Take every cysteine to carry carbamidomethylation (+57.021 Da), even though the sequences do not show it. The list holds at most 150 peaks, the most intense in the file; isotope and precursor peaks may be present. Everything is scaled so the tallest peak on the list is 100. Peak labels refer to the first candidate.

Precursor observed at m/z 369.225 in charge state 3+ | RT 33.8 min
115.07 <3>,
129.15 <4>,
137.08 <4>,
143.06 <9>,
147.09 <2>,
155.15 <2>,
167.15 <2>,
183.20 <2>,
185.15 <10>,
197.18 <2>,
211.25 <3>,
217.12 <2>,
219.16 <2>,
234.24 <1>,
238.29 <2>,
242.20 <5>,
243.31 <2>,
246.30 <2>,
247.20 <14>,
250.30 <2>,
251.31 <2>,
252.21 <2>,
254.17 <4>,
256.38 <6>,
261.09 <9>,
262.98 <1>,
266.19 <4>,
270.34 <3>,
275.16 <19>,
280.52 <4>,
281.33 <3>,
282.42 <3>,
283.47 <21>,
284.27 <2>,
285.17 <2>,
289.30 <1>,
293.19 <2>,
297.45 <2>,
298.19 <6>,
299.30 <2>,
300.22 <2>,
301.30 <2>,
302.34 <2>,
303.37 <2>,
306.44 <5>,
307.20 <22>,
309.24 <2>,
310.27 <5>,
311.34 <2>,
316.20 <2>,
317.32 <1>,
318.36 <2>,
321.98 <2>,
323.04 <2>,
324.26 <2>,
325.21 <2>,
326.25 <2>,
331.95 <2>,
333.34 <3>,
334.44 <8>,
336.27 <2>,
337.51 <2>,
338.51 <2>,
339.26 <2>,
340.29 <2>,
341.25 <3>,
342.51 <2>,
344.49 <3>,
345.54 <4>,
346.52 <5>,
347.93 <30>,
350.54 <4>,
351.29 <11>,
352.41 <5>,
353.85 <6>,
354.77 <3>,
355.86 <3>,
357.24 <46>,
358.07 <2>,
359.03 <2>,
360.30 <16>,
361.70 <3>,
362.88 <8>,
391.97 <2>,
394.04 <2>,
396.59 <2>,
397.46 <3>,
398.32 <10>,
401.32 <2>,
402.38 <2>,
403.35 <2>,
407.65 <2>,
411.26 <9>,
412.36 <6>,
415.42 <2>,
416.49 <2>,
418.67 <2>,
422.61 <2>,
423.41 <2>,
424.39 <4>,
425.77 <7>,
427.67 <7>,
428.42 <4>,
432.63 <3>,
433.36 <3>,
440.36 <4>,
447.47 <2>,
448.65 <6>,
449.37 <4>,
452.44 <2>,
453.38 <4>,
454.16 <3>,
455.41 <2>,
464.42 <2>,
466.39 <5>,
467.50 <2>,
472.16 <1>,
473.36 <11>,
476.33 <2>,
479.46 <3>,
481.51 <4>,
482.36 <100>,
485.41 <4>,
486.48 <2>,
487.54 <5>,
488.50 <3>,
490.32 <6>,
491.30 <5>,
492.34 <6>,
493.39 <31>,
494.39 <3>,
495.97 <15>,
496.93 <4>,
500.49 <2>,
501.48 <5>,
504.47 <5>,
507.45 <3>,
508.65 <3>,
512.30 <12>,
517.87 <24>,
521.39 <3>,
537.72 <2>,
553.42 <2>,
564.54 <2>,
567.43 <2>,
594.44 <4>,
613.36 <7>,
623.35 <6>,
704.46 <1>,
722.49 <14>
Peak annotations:
| m/z | ion |
|---|---|
| 143.06 | b2 |
| 310.27 | y2 |
| 411.26 | y3 |
| 473.36 | y8-H2O(2+) |
| 482.36 | y8(2+) |
| 512.30 | y4 |
| 517.87 | y9(2+) |
| 594.44 | b6 |
| 722.49 | y6 |
What it could be:
- AAIKPITTYK - 99%
Formula: C52H88N12O14; Theoretical neutral mass: 1104.6543 Da; Share of listed intensity explained: 23%; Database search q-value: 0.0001; Source protein: 3-isopropylmalate dehydratase small subunit (leuD, A6QIQ6); Residues: 2-11

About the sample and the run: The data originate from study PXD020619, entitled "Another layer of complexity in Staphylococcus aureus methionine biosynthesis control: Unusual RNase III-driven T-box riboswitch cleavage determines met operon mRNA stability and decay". Material from Staphylococcus aureus subsp. aureus str. Newman was analysed. Enzymatic digestion was performed using trypsin. Fragmentation used: CID. Low-resolution MS/MS; allow 0.5 m/z on fragment masses.